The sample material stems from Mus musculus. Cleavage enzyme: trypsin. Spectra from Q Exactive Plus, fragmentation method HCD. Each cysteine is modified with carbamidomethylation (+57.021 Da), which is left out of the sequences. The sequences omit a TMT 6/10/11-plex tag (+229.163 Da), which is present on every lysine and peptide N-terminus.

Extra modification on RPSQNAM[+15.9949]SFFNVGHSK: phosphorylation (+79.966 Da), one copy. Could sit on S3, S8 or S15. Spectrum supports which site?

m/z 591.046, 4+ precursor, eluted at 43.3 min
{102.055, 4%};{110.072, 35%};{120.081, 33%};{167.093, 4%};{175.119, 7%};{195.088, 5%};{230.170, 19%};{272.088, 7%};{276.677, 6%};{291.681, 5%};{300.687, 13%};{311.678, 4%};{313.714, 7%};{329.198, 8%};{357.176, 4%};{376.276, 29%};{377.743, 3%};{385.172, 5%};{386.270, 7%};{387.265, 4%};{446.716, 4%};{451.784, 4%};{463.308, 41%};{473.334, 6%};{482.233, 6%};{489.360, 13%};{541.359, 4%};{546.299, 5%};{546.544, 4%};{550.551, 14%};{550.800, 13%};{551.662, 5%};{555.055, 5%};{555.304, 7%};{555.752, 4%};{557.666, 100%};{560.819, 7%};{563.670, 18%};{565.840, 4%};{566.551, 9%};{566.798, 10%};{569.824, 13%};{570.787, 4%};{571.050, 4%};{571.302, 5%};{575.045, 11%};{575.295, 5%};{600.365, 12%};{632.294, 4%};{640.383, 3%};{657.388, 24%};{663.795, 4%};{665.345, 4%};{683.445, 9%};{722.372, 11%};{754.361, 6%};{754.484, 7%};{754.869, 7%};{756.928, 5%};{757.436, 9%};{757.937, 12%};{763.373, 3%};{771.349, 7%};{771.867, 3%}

Take b5++ at 446.716, b6++ at 482.233 and b7++ at 555.752: this evidence fits S3 and not S8. S3 accounts for y3++ at 300.687, y2 at 463.308 and y4 at 657.388, which S15 cannot do. Site = S3; peptide = RPS[+79.9663]QNAM[+15.9949]SFFNVGHSK.

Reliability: 99%
Marked peaks:
* 376.276 = y1 +K
* 463.308 = y2 +S
* 600.365 = y3 +H
* 300.687 = y3++
* 657.388 = y4 +G
* 329.198 = y4++
* 386.270 = b1 +R
* 446.716 = b5++
* 482.233 = b6++ +A
* 555.752 = b7++ +M[+15.9949]
* 291.681 = y3-H2O++
* 276.677 = b3-H3PO4++
* 663.795 = b9-H2O++
* 566.551 = parent-H3PO4++++
* 575.045 = parent-CH4SO++++
* 110.072 = imm(H)
* 120.081 = imm(F)
* 230.170 = tag ion
* 566.798 = parent-H3PO4++++ M+1
* 575.295 = parent-CH4SO++++ M+1